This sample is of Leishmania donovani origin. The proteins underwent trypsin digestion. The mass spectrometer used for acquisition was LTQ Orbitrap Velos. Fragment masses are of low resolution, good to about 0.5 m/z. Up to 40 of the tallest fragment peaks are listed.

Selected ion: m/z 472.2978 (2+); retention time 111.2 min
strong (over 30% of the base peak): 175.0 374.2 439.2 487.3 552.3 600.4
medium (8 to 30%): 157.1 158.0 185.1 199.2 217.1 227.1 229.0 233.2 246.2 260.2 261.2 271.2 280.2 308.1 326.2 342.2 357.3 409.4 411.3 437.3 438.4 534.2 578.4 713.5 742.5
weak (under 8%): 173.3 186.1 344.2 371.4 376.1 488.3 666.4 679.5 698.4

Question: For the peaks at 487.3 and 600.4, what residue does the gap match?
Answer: Gap: 113.1 | Match: leucine or isoleucine (L/I) | Residue mass: 113.1

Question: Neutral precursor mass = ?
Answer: In daltons, 942.581, from (m/z − 1.00728) × 2.

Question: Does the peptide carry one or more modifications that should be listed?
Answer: No, nothing to report.

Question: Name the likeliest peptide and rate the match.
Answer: ETILLNIK
Estimated confidence: very strong, 99%
Next best: n/a

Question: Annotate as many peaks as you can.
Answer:
y2 260.2
b3-H2O 326.2
b3 344.2
y3 374.2
b4-H2O 439.2
y4 487.3
y4 13C 488.3
b5-H2O 552.3
y5 600.4
b6-H2O 666.4
y6 713.5

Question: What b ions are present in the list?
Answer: b3.

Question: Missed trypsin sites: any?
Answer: Zero.